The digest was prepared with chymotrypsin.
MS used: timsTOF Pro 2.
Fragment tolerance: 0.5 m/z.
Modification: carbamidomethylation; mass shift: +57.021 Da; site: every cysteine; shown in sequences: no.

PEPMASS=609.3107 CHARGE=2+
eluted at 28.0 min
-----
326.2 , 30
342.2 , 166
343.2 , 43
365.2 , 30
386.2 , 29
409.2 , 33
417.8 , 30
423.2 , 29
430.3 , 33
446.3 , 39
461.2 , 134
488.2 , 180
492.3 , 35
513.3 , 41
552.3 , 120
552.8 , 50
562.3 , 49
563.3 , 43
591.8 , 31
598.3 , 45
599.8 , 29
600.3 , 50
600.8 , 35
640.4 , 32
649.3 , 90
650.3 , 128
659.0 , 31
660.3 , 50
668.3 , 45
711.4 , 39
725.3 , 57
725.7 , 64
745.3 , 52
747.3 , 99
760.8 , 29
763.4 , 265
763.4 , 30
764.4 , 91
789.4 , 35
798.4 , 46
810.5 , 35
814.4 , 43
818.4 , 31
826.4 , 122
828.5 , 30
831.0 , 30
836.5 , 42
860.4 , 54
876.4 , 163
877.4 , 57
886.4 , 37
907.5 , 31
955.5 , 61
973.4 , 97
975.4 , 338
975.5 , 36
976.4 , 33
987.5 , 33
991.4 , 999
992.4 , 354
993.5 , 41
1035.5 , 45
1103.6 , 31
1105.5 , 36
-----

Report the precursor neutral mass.
Evaluating 2 × (m/z − 1.00728) gives 1216.607 Da.

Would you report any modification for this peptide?
No, none.

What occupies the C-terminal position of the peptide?
Phenylalanine [F].

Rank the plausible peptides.
1. LIDLNSTHGTF, confident, 99%

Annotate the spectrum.
b3 at 342.2 | y4 at 461.2 | b5-NH3 at 552.3 | y10(2+) at 552.8 | y5 at 562.3 | y6 at 649.3 | y7-H2O at 745.3 | y7 at 763.4 | y8 at 876.4 | y9-H2O at 973.4 | y9 at 991.4 | y9 isotope at 992.4 | b10-NH3 at 1035.5